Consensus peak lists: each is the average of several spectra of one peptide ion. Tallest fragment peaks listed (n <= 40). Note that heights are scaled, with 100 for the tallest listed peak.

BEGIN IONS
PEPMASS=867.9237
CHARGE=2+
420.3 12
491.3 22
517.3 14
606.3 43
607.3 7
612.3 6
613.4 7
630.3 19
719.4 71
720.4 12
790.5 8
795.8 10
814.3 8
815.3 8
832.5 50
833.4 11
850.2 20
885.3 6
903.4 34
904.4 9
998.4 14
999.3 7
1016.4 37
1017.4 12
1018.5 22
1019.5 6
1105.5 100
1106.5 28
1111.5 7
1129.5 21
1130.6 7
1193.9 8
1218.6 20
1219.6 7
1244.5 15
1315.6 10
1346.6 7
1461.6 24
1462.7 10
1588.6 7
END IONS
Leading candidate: IC(cam)DQISDAILDAC(cam)LK
Match confidence: 0.99
Modifications: carbamidomethylation on C2 and carbamidomethylation on C13
Bond coverage: 11 of 14
Order taken from the database: I1-C2, D7-A8, C13-L14
What each peak is:
ion	m/z
y3	420.3
y4	491.3
y5	606.3
y6	719.4
y7	832.5
y9	1018.5
y10	1105.5
y11	1218.6
y12	1346.6
y13	1461.6
b4	517.3
b5	630.3
b9	1016.4
b10	1129.5
b11	1244.5
b12	1315.6
b14	1588.6
b5-H2O	612.3
b5-NH3	613.4
b7-H2O	814.3
b7-NH3	815.3
b8-H2O	885.3
b9-H2O	998.4
b10-H2O	1111.5
y8 or b8	903.4
y5 isotope	607.3
y6 isotope	720.4
y7 isotope	833.4
b9-H2O isotope	999.3
b9 isotope	1017.4
y9 isotope	1019.5
y10 isotope	1106.5
b10 isotope	1130.6
y11 isotope	1219.6
y13 isotope	1462.7

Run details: The sample was taken from Schizosaccharomyces pombe. MS2 fragmentation method: CID. Fragment masses are of low resolution, good to about 0.5 m/z.